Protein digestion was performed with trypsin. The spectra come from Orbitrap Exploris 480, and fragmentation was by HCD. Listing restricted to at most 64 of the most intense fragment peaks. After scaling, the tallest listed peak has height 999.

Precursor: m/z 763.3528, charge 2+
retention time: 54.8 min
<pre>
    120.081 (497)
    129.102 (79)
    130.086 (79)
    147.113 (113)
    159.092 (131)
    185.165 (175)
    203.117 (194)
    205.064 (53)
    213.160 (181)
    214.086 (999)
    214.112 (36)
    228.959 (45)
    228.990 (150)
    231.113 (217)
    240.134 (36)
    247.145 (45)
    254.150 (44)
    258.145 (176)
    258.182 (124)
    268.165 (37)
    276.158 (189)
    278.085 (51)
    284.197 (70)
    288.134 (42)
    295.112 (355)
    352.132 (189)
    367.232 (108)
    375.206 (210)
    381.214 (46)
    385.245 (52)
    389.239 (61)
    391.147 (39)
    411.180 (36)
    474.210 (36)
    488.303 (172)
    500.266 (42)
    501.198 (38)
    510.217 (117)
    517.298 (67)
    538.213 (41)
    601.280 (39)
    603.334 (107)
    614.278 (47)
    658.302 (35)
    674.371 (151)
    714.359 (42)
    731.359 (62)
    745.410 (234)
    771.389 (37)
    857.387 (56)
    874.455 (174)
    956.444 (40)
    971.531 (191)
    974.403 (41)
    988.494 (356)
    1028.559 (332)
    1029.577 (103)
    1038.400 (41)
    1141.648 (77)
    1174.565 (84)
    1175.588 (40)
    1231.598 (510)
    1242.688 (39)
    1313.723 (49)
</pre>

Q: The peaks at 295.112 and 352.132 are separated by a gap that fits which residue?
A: Peak-to-peak difference 57.020; matches glycine (G), residue mass 57.021.

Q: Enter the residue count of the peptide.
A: Residue count: 13.

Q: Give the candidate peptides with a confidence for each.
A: FM[Oxidation]GWNEAADLVEK
Probability correct: 99%

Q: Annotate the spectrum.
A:
  1231.598 y11
  120.081 immonium F
  988.494 y9
  295.112 b2
  745.410 y7
  231.113 b2-CH4SO
  352.132 b3
  276.158 y2
  213.160 internal-LV
  258.145 y2-H2O
  185.165 internal-LV-CO
  874.455 y8
  488.303 y4
  674.371 y6
  159.092 immonium W
  510.217 a4
  147.113 y1
  603.334 y5
  1174.565 y10
  129.102 y1-H2O
  130.086 y1-NH3
  731.359 p-CH4SO++
  205.064 internal-M[Oxidation]G
  288.134 b3-CH4SO
  1038.400 b9
  538.213 b4
  974.403 b9-CH4SO
  391.147 internal-M[Oxidation]GW

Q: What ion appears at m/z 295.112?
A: m/z 295.112 represents b2, namely the first 2 residues (FM), charge 1+.